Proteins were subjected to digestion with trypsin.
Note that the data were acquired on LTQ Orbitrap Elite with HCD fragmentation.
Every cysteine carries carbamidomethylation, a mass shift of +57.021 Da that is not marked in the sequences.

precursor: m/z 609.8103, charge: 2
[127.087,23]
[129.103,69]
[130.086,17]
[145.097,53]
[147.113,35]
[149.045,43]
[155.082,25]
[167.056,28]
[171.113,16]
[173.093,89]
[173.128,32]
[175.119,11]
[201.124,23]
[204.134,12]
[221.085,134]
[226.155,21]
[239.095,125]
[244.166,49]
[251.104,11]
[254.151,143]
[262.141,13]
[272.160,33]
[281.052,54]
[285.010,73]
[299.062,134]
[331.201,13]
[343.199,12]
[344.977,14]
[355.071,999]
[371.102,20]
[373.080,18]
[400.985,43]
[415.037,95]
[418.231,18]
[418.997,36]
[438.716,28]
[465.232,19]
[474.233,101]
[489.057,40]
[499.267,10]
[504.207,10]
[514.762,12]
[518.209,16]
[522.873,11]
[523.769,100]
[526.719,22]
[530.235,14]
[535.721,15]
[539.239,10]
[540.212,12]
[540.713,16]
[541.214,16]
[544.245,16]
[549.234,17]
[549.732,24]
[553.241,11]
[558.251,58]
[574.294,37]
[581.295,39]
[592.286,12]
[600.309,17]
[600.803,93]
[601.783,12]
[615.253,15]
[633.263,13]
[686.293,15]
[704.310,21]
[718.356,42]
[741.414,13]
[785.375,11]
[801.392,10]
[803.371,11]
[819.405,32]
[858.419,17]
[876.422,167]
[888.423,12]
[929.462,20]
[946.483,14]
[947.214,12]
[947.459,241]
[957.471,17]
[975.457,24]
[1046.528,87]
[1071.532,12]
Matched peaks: y1 +K 147.113, y2 +P 244.166, y3 +S 331.201, y4 +S 418.231, y5 +Y 581.295, y6 +H 718.356, y7 +T 819.405, y8 +G 876.422, y8^2 438.716, y9 +A 947.459, y9^2 474.233, y10 +V 1046.528, y10^2 523.769, y11^2 +T 574.294, b2 +AT 173.093, b3 +V 272.160, b4 +A 343.199, b8 801.392, b9 +S 888.423, b10 +S 975.457, y1-H2O 129.103, y1-NH3 130.086, y2-H2O 226.155, y8-H2O 858.419, y9-H2O^2 465.232, y10-H2O^2 514.762, b2-H2O 155.082, b3-H2O 254.151, a2 145.097, parent-H2O^2 600.803
Possible sequences:
- ATVAGTHYSSPK, confident, 99%
Modified residues: none
Theoretical neutral mass: 1217.6041 Da
Mass error: +1.6 ppm
Backbone bonds with an ion: 11 of 11
Order not shown by the fragments: none